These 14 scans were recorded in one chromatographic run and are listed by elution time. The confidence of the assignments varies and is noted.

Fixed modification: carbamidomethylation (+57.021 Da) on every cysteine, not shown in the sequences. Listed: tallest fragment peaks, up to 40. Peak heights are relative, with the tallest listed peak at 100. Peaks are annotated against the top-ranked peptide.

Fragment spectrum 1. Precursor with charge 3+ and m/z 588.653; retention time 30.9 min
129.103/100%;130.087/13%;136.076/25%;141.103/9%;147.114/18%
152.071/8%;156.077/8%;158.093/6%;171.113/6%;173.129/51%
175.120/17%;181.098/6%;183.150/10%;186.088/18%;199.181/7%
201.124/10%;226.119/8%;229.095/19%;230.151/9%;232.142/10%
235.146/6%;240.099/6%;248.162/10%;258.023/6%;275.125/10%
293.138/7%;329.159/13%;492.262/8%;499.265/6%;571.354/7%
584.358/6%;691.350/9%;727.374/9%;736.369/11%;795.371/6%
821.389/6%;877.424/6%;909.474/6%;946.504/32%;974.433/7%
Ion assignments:
- 129.103: y(1)-H2O
- 130.087: y(1)-NH3
- 136.076: imm(Y)
- 147.114: y(1)
- 156.077: b(3)-H2O^2
- 230.151: y(2)-H2O
- 248.162: y(2)
- 329.159: b(3)
- 499.265: b(5)
- 727.374: b(7)
- 909.474: y(9)
Interpretation: GRN(deam)AVLDKGYGSPTVTK
Assignment confidence: 90%

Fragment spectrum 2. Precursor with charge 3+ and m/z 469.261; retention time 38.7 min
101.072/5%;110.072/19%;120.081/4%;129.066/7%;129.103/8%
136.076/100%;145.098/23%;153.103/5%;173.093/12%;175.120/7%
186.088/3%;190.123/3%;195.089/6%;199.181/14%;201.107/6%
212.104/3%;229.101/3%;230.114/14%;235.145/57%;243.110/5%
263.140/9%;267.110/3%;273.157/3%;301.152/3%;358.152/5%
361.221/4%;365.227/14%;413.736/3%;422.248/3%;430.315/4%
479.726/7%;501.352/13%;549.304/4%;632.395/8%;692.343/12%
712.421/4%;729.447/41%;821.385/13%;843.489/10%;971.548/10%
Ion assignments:
- 101.072: internal-AG-CO
- 129.066: internal-AG
- 136.076: imm(Y)
- 145.098: internal-TA-CO
- 173.093: internal-TA
- 175.120: y(1)
- 186.088: internal-AN
- 201.107: internal-PM-CO
- 212.104: internal-NP
- 229.101: internal-PM
- 230.114: internal-TAG
- 235.145: a(2)
- 243.110: internal-GAN
- 263.140: b(2)
- 301.152: internal-TAGA
- 365.227: y(6)^2
- 413.736: y(7)-NH3^2
- 422.248: y(7)^2
- 430.315: y(3)
- 501.352: y(4)
- 632.395: y(5)
- 712.421: y(6)-NH3
- 729.447: y(6)
- 843.489: y(7)
- 971.548: y(9)
Interpretation: YVTAGANPMALK(me)R
Assignment confidence: 85%

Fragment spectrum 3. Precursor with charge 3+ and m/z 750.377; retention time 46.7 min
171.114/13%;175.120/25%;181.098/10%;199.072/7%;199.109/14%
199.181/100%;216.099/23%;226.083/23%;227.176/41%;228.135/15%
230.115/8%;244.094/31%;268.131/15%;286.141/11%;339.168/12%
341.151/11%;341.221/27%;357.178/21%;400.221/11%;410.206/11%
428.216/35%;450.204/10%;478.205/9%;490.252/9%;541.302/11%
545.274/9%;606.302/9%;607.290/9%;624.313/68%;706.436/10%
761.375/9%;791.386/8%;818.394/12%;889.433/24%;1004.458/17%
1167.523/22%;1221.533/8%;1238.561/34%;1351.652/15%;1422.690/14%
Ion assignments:
- 171.114: internal-PT-CO
- 181.098: internal-PT-H2O
- 199.109: internal-PT
- 199.181: a(2)
- 216.099: internal-NE-CO
- 226.083: internal-NE-H2O
- 227.176: b(2)
- 228.135: internal-IN
- 230.115: internal-SAA
- 244.094: internal-NE
- 268.131: internal-PTS-H2O
- 286.141: internal-PTS
- 339.168: internal-INE-H2O
- 341.221: b(3)
- 357.178: internal-INE
- 428.216: internal-PTSAA
- 478.205: internal-HPEN
- 541.302: internal-PTSAAI
- 606.302: y(5)-H2O
- 607.290: y(5)-NH3
- 624.313: y(5)
- 761.375: y(6)
- 818.394: y(7)
- 889.433: y(8)
- 1004.458: y(9)
- 1167.523: y(10)
- 1221.533: y(11)-NH3
- 1238.561: y(11)
- 1351.652: y(12)
- 1422.690: y(13)
Interpretation: IINEPTSAAIAYDAGHPENHK as its M+1 isotope
Assignment confidence: 99%

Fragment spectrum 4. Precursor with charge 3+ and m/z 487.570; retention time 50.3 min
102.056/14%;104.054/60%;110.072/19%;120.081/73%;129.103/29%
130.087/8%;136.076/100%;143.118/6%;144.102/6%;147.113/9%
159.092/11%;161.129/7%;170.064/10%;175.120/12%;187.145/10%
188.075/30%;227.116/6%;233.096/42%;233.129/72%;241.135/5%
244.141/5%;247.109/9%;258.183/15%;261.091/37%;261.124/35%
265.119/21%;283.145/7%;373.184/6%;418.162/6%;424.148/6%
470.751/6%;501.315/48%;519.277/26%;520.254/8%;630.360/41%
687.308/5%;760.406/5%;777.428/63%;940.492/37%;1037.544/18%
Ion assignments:
- 102.056: imm(E)
- 104.054: imm(M)
- 120.081: imm(F)
- 129.103: y(1)-H2O
- 130.087: y(1)-NH3
- 136.076: imm(Y)
- 147.113: y(1)
- 233.096: a(2)
- 233.129: internal-YP-CO
- 261.091: b(2)
- 261.124: internal-YP
- 470.751: y(7)^2
- 501.315: y(4)
- 519.277: y(8)^2
- 630.360: y(5)
- 760.406: y(6)-NH3
- 777.428: y(6)
- 940.492: y(7)
- 1037.544: y(8)
Interpretation: MEYPYFESR(me)PK
Assignment confidence: 45%
Lower-ranked matches: MEYPYFESRPK(me) (10%)

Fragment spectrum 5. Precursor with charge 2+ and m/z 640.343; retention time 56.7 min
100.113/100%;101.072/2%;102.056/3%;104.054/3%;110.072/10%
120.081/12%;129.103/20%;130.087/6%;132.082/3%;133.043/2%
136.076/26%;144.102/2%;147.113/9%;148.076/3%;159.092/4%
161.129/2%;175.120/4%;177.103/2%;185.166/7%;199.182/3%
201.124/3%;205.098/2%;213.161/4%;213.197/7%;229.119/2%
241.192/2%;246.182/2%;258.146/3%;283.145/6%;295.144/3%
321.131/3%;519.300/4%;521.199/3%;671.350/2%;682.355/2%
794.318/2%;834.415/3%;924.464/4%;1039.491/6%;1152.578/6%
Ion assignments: none made
Interpretation: unidentified

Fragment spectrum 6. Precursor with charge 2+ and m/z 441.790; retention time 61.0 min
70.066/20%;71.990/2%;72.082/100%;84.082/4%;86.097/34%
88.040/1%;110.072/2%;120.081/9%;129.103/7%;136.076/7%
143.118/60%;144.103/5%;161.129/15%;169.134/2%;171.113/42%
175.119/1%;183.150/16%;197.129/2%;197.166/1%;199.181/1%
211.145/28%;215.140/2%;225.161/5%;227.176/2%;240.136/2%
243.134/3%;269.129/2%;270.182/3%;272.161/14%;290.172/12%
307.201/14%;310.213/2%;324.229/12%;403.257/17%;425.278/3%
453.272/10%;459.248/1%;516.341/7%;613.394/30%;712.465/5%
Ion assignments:
- 70.066: imm(P)
- 72.082: imm(V)
- 86.097: imm(L/I)
- 143.118: a(2)
- 144.103: y(1)-NH3
- 161.129: y(1)
- 169.134: internal-VP-CO
- 171.113: b(2)
- 183.150: internal-PL-CO
- 197.129: internal-VP
- 199.181: internal-LL-CO
- 211.145: internal-PL
- 215.140: internal-LE-CO
- 227.176: internal-LL
- 243.134: internal-LE
- 270.182: b(3)
- 272.161: y(2)-H2O
- 290.172: y(2)
- 307.201: y(5)^2
- 310.213: internal-LVP
- 324.229: internal-PLL
- 403.257: y(3)
- 453.272: internal-PLLE
- 516.341: y(4)
- 613.394: y(5)
- 712.465: y(6)
Interpretation: GLVPLLEK(me)
Assignment confidence: 90%

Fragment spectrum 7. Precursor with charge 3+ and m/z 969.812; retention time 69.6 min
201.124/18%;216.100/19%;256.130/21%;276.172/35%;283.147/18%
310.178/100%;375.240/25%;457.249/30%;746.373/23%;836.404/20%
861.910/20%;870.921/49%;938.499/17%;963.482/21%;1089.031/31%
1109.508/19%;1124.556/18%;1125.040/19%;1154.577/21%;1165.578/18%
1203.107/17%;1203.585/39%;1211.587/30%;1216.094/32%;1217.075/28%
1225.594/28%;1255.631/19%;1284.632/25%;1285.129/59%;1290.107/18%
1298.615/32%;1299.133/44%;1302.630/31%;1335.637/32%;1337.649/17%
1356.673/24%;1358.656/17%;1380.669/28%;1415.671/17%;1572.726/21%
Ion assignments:
- 276.172: b(2)
- 310.178: y(2)
- 375.240: b(3)
- 457.249: y(3)
- 746.373: b(12)^2
- 836.404: b(7)
- 963.482: precursor-NH3^3
- 1165.578: b(20)-H2O^2
- 1203.585: b(10)-NH3
- 1216.094: b(21)-H2O^2
- 1290.107: b(22)-NH3^2
- 1298.615: b(22)^2
- 1335.637: b(11)
Interpretation: FKVSMQDDRLDRPVEETEATTFYK as its M+2 isotope
Assignment confidence: 85%

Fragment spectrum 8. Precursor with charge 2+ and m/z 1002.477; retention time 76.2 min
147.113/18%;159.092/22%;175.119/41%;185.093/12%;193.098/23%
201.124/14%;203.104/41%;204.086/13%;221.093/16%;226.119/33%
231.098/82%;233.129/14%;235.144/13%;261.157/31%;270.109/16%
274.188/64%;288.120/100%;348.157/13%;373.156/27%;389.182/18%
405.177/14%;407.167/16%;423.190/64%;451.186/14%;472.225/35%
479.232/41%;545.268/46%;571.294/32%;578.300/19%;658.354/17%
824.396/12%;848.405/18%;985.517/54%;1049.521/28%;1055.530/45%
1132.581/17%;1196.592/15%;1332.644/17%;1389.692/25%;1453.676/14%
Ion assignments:
- 147.113: y(1)
- 203.104: a(2)
- 231.098: b(2)
- 261.157: y(2)
- 270.109: b(3)-H2O
- 288.120: b(3)
- 348.157: internal-AEF
- 373.156: internal-PQM(ox)
- 405.177: internal-GAEF
- 423.190: a(4)
- 451.186: b(4)
- 472.225: internal-PQM(ox)V
- 479.232: y(4)
- 571.294: internal-PQM(ox)VV
- 578.300: y(5)
- 824.396: y(7)
- 985.517: y(9)-CH4SO
- 1049.521: y(9)
- 1132.581: y(10)-CH4SO
- 1196.592: y(10)
- 1389.692: y(13)-CH4SO
- 1453.676: y(13)
Interpretation: TEGYVGAEFPQM(ox)VVSMNK as its M+1 isotope
Assignment confidence: 99%

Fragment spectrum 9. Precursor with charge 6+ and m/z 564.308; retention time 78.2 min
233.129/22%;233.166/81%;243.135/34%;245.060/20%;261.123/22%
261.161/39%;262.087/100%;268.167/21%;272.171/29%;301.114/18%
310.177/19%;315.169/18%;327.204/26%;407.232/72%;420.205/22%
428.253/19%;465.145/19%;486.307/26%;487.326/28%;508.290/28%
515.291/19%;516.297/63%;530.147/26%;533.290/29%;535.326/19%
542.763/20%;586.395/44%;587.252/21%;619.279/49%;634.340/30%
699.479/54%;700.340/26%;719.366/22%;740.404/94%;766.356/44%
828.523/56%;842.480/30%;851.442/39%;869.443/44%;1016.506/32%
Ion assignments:
- 420.205: y(3)
- 428.253: b(4)
- 533.290: y(4)
- 634.340: y(5)
Interpretation: LAKDIATIKPVAIHYGEGVNHYFHATLMNR as its M+1 isotope
Assignment confidence: 55%

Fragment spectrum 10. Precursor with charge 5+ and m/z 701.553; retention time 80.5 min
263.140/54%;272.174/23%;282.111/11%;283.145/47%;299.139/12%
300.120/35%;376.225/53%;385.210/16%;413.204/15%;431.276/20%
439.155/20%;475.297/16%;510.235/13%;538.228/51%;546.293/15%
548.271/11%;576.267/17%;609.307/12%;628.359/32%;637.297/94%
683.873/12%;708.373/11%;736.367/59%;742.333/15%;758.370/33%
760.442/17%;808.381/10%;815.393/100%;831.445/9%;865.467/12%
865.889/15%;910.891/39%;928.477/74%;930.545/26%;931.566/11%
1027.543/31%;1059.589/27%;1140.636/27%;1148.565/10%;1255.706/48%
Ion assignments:
- 282.111: internal-PSD-H2O
- 299.139: internal-GGPS
- 300.120: internal-PSD
- 413.204: internal-PSDI
- 431.276: y(3)
- 439.155: b(4)
- 510.235: a(5)
- 538.228: b(5)
- 576.267: internal-PSDIY
- 609.307: a(6)
- 628.359: y(11)^2
- 637.297: b(6)
- 683.873: y(12)-NH3^2
- 708.373: a(7)
- 736.367: b(7)
- 760.442: y(6)
- 865.467: y(16)^2
- 930.545: y(8)
- 1059.589: y(9)
- 1140.636: y(10)-H2O
- 1148.565: b(11)
- 1255.706: y(11)
Interpretation: HGEDVVVPSDIYYGGPSGTTSQPVEGLTLDKQR as its M+2 isotope
Assignment confidence: 90%

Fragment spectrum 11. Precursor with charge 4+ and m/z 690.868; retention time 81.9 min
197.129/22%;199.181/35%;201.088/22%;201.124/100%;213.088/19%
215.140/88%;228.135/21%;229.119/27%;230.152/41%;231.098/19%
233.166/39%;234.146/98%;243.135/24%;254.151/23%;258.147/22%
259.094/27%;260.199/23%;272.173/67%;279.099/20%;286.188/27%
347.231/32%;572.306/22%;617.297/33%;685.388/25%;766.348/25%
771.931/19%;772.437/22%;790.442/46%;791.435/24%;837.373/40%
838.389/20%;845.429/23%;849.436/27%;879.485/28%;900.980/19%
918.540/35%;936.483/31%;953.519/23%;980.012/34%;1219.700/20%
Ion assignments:
- 197.129: b(2)-H2O
- 215.140: b(2)
- 234.146: y(2)
- 347.231: y(3)
- 772.437: y(8)-H2O
- 790.442: y(8)
- 849.436: b(7)
- 918.540: y(9)
- 1219.700: y(12)
Interpretation: TIEETKFLTNAEYSTIKGDSALISK as its M+1 isotope
Assignment confidence: 85%

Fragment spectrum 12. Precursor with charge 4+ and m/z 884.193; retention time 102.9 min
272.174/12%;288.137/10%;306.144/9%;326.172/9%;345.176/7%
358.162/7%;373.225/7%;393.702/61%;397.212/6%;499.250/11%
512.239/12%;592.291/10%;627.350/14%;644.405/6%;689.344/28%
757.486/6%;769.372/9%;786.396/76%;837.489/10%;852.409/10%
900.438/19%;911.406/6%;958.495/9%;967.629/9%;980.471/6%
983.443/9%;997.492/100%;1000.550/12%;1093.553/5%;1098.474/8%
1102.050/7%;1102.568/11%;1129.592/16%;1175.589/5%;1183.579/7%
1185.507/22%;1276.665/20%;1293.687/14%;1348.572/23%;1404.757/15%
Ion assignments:
- 288.137: y(5)-NH3^2
- 326.172: internal-PDI
- 345.176: y(6)^2
- 358.162: b(3)
- 373.225: internal-FKP
- 393.702: y(7)^2
- 397.212: internal-PDIA
- 499.250: y(9)^2
- 512.239: internal-PDIAD
- 592.291: y(5)
- 627.350: b(5)
- 689.344: y(6)
- 769.372: y(7)-NH3
- 786.396: y(7)
- 837.489: b(7)
- 900.438: y(8)
- 958.495: b(16)^2
- 980.471: y(9)-NH3
- 997.492: y(9)
- 1000.550: b(8)
- 1102.050: b(19)^2
- 1129.592: b(9)
- 1175.589: b(20)^2
- 1183.579: y(10)
- 1276.665: b(10)
- 1404.757: b(11)
Interpretation: DLEIRPIYEFKPDIADASEFWPNPPSQMAR as its M+1 isotope
Assignment confidence: 99%

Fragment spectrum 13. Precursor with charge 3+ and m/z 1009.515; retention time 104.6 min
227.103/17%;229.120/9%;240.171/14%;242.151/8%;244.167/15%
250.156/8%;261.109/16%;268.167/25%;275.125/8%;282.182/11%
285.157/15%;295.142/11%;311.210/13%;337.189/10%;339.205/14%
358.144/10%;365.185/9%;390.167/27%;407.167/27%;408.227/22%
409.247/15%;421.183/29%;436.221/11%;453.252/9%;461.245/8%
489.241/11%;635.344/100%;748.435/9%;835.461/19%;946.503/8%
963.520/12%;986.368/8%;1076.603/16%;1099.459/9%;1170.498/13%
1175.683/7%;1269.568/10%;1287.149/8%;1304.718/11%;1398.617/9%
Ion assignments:
- 227.103: internal-PE
- 229.120: internal-DL
- 240.171: a(3)
- 242.151: internal-LQ
- 250.156: b(3)-H2O
- 268.167: b(3)
- 282.182: internal-PIA
- 311.210: a(4)
- 339.205: b(4)
- 358.144: internal-PME
- 390.167: internal-PEY
- 409.247: y(3)
- 436.221: b(5)-NH3
- 453.252: b(5)
- 489.241: internal-PEYV
- 635.344: y(5)
- 748.435: y(6)
- 835.461: y(7)
- 946.503: y(8)-NH3
- 963.520: y(8)
- 1076.603: y(9)
- 1175.683: y(10)
- 1287.149: y(23)^2
- 1304.718: y(11)
Interpretation: GPIANPMEMASSHDLAVEVLQSIPEYVK as its M+1 isotope
Assignment confidence: 90%

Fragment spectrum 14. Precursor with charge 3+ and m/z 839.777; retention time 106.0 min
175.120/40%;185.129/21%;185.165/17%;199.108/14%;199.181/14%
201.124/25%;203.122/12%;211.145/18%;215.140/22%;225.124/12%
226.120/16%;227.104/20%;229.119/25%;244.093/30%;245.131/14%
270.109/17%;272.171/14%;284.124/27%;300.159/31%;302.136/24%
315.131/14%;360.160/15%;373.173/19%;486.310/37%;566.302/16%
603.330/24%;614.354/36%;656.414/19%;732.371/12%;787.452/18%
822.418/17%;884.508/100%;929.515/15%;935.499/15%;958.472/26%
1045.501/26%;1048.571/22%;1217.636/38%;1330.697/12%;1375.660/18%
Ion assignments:
- 175.120: y(1)
- 284.124: b(3)-H2O
- 302.136: b(3)
- 373.173: b(4)
- 486.310: y(4)
- 656.414: y(6)
- 787.452: y(7)
- 884.508: y(8)
- 1217.636: y(11)
Interpretation: DSVALDTVASNIIGFEPMAVPTIR as its M+1 isotope
Assignment confidence: 80%
Lower-ranked matches: DSVALDTVASN(deam)IIGFEPMAVPTIR (5%)

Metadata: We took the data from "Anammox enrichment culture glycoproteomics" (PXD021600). Species in the dataset: Candidatus Kuenenia stuttgartensis and Candidatus Brocadia sapporoensis. The study characterises the surface-layer protein glycosylation of anammox bacteria, mainly Ca. Kuenenia stuttgartiensis, using a new untargeted glycoproteomics approach that bins glycan masses from high-resolution shotgun proteomics data. Enrichment culture biomass and a gel-isolated putative surface-layer protein of Ca. Brocadia sapporoensis were analysed. Recorded for this sample: material: enrichment culture biomass. Protease: trypsin. Instrument and fragmentation method: Q Exactive, HCD.